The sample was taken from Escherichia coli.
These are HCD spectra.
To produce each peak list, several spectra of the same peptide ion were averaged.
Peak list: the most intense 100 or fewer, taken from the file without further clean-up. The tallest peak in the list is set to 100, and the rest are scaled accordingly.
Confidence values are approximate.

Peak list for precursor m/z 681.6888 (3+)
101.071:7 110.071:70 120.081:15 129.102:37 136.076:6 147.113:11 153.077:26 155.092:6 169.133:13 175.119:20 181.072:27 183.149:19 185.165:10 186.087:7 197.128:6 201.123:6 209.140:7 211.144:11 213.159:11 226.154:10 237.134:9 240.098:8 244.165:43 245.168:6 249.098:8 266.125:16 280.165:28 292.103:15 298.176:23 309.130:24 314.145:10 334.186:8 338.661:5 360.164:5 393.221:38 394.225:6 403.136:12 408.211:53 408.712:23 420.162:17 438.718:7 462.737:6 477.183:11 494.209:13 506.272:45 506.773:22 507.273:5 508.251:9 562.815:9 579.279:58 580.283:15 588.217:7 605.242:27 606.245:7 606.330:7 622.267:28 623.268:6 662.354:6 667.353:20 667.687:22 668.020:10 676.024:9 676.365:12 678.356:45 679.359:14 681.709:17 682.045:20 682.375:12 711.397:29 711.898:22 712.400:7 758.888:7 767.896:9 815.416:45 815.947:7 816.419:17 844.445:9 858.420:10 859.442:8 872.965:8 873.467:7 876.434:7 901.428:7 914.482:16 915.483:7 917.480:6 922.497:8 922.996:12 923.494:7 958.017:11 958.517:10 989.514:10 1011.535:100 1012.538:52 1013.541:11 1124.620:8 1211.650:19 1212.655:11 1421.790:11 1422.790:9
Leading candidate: (+43.01)-HQQGQPLSLPVHVADAFR (very high)
PTMs: carbamylation on the N-terminus
Elemental formula: C90H139N29O26
Monoisotopic mass: 2042.0446 Da
Intensity explained: 68%
Bonds covered: 14 of 17
Taxon: Escherichia coli
Stretches of unproven order: Q3-G4, V13-A14, A16-F17
Assigned peaks:
175.119	y1
393.221	y3
508.251	y4
678.356	y6
815.416	y7
408.211	y7(2+)
914.482	y8
1011.535	y9
506.272	y9(2+)
1124.620	y10
562.815	y10(2+)
1211.650	y11
606.330	y11(2+)
1421.790	y13
711.397	y13(2+)
181.072	b1
309.130	b2
494.209	b4
622.267	b5
360.164	b6(2+)
922.996	y17-H2O(2+)
292.103	b2-NH3
420.162	b3-NH3
477.183	b4-NH3
605.242	b5-NH3
901.428	b8-H2O
153.077	a1
169.133	internal PV-CO
183.149	internal PL-CO
186.087	internal QG
197.128	internal PV
201.123	internal LS
209.140	internal VH-CO
211.144	internal PL
237.134	internal VH
280.165	internal PLS-H2O
298.176	internal PLS
314.145	internal QQG
334.186	internal PVH
101.071	Imm-Q
110.071	Imm-H
120.081	Imm-F
394.225	y3 isotope
408.712	y7(2+) isotope
506.773	y9(2+) isotope
507.273	y9(2+) 2nd isotope
606.245	b5-NH3 isotope
623.268	b5 isotope
679.359	y6 isotope
711.898	y13(2+) isotope
712.400	y13(2+) 2nd isotope
816.419	y7 isotope
915.483	y8 isotope
923.494	y17-H2O(2+) isotope
1012.538	y9 isotope
1013.541	y9 2nd isotope
1212.655	y11 isotope
1422.790	y13 isotope